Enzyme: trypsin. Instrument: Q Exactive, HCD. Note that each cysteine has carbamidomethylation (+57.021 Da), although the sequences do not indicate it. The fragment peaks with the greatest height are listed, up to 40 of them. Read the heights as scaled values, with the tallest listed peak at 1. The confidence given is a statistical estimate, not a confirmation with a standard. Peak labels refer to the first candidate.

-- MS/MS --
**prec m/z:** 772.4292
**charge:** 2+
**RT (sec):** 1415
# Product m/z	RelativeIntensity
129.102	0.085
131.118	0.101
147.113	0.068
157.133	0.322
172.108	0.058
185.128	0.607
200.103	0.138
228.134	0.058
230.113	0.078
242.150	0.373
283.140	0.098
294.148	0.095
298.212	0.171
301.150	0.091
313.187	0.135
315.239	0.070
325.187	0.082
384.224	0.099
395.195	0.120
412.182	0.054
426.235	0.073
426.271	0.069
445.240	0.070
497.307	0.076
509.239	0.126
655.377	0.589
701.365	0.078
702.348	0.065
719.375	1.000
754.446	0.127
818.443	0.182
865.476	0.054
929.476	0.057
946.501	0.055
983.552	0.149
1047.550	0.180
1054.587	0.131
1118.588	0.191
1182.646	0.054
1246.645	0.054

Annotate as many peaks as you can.
147.113 -> y1 +K, 294.148 -> y2 +M(ox), 395.195 -> y3 +T, 509.239 -> y4 +N, 719.375 -> y6 +PL, 818.443 -> y7 +V, 946.501 -> y8 +Q, 1047.550 -> y9 +T, 1118.588 -> y10 +A, 1246.645 -> y11 +Q, 185.128 -> b2 +AL, 298.212 -> b3 +I, 426.271 -> b4 +Q, 497.307 -> b5 +A, 129.102 -> y1-18, 445.240 -> y4-64, 655.377 -> y6-64, 701.365 -> y6-18, 702.348 -> y6-17, 754.446 -> y7-64, 929.476 -> y8-17, 983.552 -> y9-64, 1054.587 -> y10-64, 1182.646 -> y11-64, 157.133 -> a2, 172.108 -> int. QA-28, 200.103 -> int. QA, 228.134 -> int. QV, 230.113 -> int. TQ, 242.150 -> int. IQ, 283.140 -> int. QAT-18, 301.150 -> int. QAT, 313.187 -> int. IQA, 325.187 -> int. QVP, 426.235 -> int. TQVP

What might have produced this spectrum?
1. ALIQATQVPLNTM(ox)K | 0.99